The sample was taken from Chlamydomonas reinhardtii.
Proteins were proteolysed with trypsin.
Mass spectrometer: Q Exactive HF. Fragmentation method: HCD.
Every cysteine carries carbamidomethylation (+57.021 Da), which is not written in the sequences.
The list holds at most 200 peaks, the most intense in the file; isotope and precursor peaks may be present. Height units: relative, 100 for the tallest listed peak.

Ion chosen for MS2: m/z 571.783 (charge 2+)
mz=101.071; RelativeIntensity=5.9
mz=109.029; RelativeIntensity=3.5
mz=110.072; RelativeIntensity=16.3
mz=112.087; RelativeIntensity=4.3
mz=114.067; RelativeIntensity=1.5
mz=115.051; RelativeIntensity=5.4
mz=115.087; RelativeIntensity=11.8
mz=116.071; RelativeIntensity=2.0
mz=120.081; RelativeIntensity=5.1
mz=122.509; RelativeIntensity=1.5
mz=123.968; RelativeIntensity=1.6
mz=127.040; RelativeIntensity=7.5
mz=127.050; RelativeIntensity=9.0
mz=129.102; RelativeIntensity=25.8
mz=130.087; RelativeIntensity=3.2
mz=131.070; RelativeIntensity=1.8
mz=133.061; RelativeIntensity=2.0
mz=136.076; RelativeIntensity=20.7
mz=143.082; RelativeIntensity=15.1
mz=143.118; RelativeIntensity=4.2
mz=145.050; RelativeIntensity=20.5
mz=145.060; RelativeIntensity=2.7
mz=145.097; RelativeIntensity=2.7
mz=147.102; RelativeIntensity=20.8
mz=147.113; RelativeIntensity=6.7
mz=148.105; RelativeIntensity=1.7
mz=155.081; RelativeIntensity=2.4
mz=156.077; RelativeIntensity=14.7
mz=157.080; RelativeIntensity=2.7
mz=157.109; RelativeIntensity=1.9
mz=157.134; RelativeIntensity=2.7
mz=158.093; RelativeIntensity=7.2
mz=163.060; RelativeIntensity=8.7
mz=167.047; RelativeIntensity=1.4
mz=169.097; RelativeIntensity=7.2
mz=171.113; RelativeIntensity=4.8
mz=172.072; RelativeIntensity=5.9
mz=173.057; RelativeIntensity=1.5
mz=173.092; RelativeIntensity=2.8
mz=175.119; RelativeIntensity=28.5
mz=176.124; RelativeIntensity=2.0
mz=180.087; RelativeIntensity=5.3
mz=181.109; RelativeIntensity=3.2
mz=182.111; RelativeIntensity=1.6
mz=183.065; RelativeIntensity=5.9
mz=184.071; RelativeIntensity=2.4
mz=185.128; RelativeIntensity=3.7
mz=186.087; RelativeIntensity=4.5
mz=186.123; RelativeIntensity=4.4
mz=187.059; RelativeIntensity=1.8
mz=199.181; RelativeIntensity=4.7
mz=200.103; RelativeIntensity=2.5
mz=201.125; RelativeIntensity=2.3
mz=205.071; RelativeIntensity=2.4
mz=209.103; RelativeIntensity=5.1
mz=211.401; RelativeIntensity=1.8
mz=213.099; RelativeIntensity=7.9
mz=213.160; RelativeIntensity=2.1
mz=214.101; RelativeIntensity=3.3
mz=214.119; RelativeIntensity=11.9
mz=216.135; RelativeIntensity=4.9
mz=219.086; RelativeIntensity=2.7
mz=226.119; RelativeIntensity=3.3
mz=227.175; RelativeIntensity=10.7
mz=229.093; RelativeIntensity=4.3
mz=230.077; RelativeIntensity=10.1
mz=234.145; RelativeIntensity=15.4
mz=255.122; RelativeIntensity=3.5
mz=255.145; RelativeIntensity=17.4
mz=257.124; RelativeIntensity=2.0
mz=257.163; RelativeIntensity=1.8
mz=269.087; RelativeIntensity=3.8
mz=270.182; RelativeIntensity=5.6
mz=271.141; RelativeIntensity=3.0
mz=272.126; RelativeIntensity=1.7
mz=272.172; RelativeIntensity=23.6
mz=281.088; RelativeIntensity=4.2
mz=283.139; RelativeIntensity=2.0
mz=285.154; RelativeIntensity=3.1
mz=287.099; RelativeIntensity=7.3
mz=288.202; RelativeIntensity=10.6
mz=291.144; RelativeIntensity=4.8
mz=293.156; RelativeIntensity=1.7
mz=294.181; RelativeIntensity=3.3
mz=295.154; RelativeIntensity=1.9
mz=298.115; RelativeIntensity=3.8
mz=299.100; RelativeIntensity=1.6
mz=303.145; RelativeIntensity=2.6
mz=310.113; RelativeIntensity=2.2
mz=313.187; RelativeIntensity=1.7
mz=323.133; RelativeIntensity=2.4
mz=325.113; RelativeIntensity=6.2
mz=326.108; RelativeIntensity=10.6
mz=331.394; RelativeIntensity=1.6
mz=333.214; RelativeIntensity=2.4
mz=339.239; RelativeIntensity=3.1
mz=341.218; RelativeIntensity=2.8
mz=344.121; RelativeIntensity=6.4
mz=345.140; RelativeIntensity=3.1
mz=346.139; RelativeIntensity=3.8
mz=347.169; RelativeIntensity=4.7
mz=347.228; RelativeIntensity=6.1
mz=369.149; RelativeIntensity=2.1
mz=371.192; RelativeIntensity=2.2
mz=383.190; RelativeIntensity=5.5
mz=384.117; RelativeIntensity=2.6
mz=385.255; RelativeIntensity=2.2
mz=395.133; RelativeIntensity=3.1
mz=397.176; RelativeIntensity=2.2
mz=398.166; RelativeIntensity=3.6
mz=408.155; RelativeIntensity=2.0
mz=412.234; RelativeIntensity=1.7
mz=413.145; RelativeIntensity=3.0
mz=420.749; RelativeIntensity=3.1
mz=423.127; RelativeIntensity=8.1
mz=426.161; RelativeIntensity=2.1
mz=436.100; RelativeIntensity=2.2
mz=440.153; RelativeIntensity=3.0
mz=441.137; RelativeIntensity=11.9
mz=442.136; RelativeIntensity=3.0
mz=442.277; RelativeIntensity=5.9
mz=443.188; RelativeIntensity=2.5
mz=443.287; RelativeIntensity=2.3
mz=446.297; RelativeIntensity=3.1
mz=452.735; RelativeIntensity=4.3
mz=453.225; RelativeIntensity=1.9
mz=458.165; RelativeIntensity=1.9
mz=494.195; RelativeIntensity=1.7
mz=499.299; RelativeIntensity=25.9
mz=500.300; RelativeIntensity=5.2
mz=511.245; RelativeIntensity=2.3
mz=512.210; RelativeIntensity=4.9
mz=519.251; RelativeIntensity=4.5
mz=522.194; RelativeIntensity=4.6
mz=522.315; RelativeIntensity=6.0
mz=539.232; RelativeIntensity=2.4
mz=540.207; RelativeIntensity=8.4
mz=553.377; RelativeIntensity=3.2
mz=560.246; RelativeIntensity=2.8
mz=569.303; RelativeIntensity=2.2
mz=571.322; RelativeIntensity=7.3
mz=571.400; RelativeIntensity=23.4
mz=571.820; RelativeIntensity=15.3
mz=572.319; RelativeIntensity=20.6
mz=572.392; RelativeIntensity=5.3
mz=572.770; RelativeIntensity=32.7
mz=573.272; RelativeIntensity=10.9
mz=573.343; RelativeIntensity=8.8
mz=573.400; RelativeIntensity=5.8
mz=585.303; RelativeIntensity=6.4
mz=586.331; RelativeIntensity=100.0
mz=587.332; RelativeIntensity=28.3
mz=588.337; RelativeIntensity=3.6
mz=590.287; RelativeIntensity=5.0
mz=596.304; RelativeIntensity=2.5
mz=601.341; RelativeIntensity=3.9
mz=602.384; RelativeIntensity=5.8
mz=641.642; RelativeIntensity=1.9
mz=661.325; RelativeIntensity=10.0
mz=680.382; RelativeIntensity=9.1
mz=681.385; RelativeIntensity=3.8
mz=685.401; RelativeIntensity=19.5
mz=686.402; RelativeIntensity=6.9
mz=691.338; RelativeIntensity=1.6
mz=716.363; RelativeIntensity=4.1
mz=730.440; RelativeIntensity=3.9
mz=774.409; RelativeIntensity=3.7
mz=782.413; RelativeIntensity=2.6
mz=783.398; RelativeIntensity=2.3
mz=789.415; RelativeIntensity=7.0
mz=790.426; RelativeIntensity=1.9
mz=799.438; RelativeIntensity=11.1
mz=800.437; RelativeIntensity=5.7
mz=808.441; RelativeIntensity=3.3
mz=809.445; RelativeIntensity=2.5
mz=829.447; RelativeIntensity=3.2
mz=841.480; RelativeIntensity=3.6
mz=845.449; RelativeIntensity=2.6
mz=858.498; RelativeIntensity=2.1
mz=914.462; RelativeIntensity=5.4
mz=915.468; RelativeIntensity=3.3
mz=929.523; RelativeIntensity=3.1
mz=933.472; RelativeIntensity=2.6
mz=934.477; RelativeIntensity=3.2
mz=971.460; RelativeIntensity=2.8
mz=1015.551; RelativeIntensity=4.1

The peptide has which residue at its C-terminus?
Arginine, symbol R.

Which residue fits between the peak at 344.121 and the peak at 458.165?
The spacing of 114.044 matches asparagine (N), whose residue mass is 114.043.

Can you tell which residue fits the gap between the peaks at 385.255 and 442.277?
gap=57.022; residue=glycine (G); residue mass=57.021

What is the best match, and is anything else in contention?
GGGGDNVSGGLPR
Confidence: 99%
Alternative assignments: none found

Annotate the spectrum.
immonium R-NH3 (112.087); b2 (115.051); y1-H2O (157.109); y1-NH3 (158.093); b3 (172.072); y1 (175.119); y1 M+1 (176.124); b4 (229.093); int(GGD) (230.077); y2-NH3 (255.145); y2 (272.172); y6-NH3++ (285.154); int(GDN) (287.099); b5-H2O (326.108); b5 (344.121); y3 (385.255); b6-H2O (440.153); b6-NH3 (441.137); y4 (442.277); b6 (458.165); y5 (499.299); y5 M+1 (500.300); b7-NH3 (540.207); y6-NH3 (569.303); y6 (586.331); y6 M+1 (587.332); y6 M+2 (588.337); y7 (685.401); y7 M+1 (686.402); y8-NH3 (782.413); y8 (799.438); y8 M+1 (800.437); y9 (914.462); y9 M+1 (915.468)

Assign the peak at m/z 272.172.
The m/z 272.172 peak is y2, meaning the last 2 residues (PR), charge 1+.

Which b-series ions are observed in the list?
b2, b3, b4, b5 and b6.